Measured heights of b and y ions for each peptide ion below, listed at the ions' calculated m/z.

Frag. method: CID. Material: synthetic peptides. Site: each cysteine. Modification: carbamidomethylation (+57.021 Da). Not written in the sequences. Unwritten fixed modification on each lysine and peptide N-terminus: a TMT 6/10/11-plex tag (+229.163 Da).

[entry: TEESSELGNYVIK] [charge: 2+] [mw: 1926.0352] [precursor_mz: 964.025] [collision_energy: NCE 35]
|m/z|Abundance|label|
|:---|:---|:---|
|331.218|2|b1|
|376.276|68|y1|
|489.360|53|y2|
|588.428|29|y3|
|589.303|6|b3|
|676.335|56|b4|
|734.398|2|y11^2|
|751.492|28|y4|
|763.367|28|b5|
|865.534|28|y5|
|892.410|100|b6|
|922.556|89|y6|
|1005.494|58|b7|
|1035.640|53|y7|
|1062.515|26|b8|
|1164.683|16|y8|
|1176.558|42|b9|
|1251.715|46|y9|
|1338.747|1|y10|
|1339.621|46|b10|
|1438.690|60|b11|
|1551.774|49|b12|

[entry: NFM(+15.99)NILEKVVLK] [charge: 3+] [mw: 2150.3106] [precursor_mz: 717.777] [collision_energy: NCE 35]
|m/z|Abundance|label|
|:---|:---|:---|
|376.276|100|y1|
|489.360|100|y2|
|522.881|100|y5^2|
|588.428|100|y3|
|643.944|50|y7^2|
|687.497|50|y4|
|700.486|100|y8^2|
|732.918|50|b8^2|
|782.452|100|b9^2|
|831.986|100|b10^2|
|888.528|50|b11^2|

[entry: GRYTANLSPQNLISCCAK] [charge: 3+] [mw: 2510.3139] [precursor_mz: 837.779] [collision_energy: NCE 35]
|m/z|Abundance|label|
|:---|:---|:---|
|304.175|1|y3^2|
|376.276|11|y1|
|446.746|3|b6^2|
|447.313|9|y2|
|503.288|5|b7^2|
|546.804|13|b8^2|
|595.330|2|b9^2|
|606.356|2|b3|
|607.344|15|y3|
|659.359|18|b10^2|
|661.842|1|y9^2|
|707.404|6|b4|
|710.368|15|y10^2|
|716.381|69|b11^2|
|753.884|3|y11^2|
|767.374|19|y4|
|772.923|100|b12^2|
|778.441|3|b5|
|810.426|6|y12^2|
|829.465|15|b13^2|
|854.406|71|y5|
|872.981|18|b14^2|
|892.484|3|b6|
|953.490|6|y15^2|
|967.490|30|y6|
|1005.568|7|b7|
|1033.011|4|b16^2|
|1068.530|8|b17^2|
|1080.574|7|y7|
|1092.600|21|b8|
|1194.617|7|y8|
|1317.711|3|b10|
|1322.676|1|y9|
|1419.729|5|y10|
|1431.754|1|b11|
|1544.838|1|b12|
|1657.922|1|b13|

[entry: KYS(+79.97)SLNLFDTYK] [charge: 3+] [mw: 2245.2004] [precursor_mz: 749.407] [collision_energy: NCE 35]
|m/z|Abundance|label|
|:---|:---|:---|
|294.218|5|b1^2|
|375.749|8|b2^2|
|376.276|33|y1|
|451.745|1|y5^2|
|459.249|3|b3^2|
|502.765|2|b4^2|
|508.287|1|y6^2|
|539.339|23|y2|
|559.307|18|b5^2|
|565.308|4|y7^2|
|587.428|6|b1|
|616.328|47|b6^2|
|621.850|3|y8^2|
|640.387|72|y3|
|665.366|4|y9^2|
|672.870|63|b7^2|
|755.414|100|y4|
|803.918|39|b9^2|
|854.442|4|b10^2|
|902.482|51|y5|
|917.490|11|b3|
|935.973|5|b11^2|
|1004.522|2|b4|
|1015.566|22|y6|
|1117.606|2|b5|
|1129.609|19|y7|
|1231.649|1|b6|
|1242.693|5|y8|
|1329.725|11|y9|
|1344.733|3|b7|

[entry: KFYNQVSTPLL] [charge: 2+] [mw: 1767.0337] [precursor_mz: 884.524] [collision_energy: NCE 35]
|m/z|Abundance|label|
|:---|:---|:---|
|342.239|15|y3|
|443.286|4|y4|
|570.334|34|b5^2|
|587.428|6|b1|
|619.869|58|b6^2|
|663.385|32|b7^2|
|713.908|80|b8^2|
|734.497|3|b2|
|762.435|3|b9^2|
|818.977|100|b10^2|
|897.560|4|b3|
|1011.603|5|b4|
|1139.661|9|b5|
|1238.730|23|b6|
|1325.762|13|b7|
|1426.809|41|b8|